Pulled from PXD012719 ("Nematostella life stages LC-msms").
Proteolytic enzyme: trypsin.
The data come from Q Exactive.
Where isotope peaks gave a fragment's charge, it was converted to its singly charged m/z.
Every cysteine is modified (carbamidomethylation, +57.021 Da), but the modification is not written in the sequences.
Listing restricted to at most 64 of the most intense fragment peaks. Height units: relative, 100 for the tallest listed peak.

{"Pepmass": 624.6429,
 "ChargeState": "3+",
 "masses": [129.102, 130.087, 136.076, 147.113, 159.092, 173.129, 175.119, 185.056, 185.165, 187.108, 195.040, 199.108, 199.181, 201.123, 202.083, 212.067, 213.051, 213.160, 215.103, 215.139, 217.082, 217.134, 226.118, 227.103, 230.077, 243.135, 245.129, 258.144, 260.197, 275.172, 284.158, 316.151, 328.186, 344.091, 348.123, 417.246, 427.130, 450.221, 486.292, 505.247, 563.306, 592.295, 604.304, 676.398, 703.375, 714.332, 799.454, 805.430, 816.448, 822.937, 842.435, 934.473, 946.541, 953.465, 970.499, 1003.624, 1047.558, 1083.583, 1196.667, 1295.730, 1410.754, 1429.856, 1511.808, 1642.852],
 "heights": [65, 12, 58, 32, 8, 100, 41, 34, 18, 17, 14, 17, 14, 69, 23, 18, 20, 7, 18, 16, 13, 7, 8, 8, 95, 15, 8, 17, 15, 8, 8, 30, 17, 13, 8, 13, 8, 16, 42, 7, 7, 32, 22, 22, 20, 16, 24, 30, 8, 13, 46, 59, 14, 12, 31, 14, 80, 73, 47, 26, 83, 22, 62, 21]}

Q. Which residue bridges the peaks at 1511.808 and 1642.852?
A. A gap of 131.044 fits methionine (M), residue mass 131.040.

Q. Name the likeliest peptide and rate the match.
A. DNMTDVIIQHLSTEQK (0.99)

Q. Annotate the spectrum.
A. 129.10 (y1-H2O), 130.09 (y1-NH3), 147.11 (y1), 202.08 (a2), 212.07 (b2-H2O), 213.05 (b2-NH3), 230.08 (b2), 258.14 (y2-NH3), 275.17 (y2), 316.15 (int. TDV), 328.19 (int. DVI), 344.09 (b3-NH3), 348.12 (int. MTD), 592.30 (y5), 842.44 (y7), 953.47 (y8-NH3), 970.50 (y8), 1083.58 (y9), 1196.67 (y10), 1295.73 (y11), 1410.75 (y12), 1511.81 (y13), 1642.85 (y14)

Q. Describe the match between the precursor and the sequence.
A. The error is -1.4 ppm relative to the theoretical m/z of 624.6438.

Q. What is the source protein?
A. Intraflagellar transport protein 122 homolog (NEMVEDRAFT_v1g244089, A7SB90), residues 312 to 327.